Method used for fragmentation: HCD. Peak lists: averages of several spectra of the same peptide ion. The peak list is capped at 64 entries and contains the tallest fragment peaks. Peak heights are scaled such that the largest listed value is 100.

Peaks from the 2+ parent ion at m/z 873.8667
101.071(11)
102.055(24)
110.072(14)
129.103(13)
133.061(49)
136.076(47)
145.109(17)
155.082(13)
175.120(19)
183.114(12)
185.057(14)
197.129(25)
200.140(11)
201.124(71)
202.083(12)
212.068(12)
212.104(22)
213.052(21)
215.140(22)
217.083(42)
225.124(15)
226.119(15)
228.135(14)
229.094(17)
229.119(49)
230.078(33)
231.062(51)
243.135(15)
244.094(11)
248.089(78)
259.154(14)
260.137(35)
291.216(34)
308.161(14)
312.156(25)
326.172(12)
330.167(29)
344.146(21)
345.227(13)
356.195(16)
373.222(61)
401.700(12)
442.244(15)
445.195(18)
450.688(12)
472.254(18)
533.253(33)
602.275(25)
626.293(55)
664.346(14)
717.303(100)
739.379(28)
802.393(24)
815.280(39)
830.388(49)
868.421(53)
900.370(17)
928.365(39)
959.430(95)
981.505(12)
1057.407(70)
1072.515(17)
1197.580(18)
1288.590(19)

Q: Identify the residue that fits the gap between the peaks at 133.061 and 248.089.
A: For a gap of 115.028, the match is aspartate (D), with residue mass 115.027.

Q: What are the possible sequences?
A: (+144.10)-DIC(+57.02)S(+79.97)DIELTDIDN
Reliability: confident, 99%

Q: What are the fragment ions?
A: immonium E at 102.055; y1 at 133.061; intact tag at 145.109; LT-H2O internal at 197.129; DI-CO internal at 201.124; LT internal at 215.140; TD internal at 217.083; IE-H2O internal at 225.124; DI internal at 229.119; y2-H2O at 230.078; y2-NH3 at 231.062; IE internal at 243.135; y2 at 248.089; b1 at 260.137; LTD-H2O internal at 312.156; LTD internal at 330.167; y3-NH3 at 344.146; a2 at 345.227; b2 at 373.222; TDID internal at 445.195; b3 at 533.253; b4-H3PO4 at 602.275; b5-H3PO4 at 717.303; b5 at 815.280; b6-H3PO4 at 830.388; a6 at 900.370; b6 at 928.365; b7-H3PO4 at 959.430; b7 at 1057.407; b8-H3PO4 at 1072.515; b10-H3PO4 at 1288.590

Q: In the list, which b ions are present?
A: b1, b2, b3, b5, b6 and b7.

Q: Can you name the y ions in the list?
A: y1 and y2.